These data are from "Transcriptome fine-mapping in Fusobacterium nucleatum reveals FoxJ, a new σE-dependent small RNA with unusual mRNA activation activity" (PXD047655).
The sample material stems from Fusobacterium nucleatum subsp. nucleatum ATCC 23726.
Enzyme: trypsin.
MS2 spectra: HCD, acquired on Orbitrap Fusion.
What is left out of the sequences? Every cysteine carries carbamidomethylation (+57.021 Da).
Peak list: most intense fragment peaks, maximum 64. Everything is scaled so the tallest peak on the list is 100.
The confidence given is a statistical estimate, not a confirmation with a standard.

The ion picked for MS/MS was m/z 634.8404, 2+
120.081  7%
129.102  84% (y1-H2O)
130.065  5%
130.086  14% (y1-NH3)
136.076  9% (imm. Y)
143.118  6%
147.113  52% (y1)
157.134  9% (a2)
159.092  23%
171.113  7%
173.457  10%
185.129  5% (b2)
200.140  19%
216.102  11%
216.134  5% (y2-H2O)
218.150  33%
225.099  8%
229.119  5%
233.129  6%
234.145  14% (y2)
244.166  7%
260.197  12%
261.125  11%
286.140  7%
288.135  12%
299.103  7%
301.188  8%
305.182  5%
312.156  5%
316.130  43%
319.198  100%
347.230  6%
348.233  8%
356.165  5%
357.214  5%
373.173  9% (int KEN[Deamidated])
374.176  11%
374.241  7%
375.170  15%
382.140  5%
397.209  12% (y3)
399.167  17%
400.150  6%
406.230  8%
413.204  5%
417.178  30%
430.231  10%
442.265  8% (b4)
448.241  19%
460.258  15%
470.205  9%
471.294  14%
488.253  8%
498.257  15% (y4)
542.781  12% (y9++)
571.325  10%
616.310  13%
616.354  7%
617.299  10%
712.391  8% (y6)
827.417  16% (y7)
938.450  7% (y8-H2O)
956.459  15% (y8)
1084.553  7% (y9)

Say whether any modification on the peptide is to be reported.
Yes, the peptide bears deamidation on N5.

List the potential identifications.
- LAKEN[Deamidated]TITYSK (confident, 99%)

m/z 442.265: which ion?
m/z 442.265 is b4: the first 4 residues (LAKE), charge 1+.

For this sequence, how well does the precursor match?
The expected m/z is 634.8403, making the error +0.2 ppm.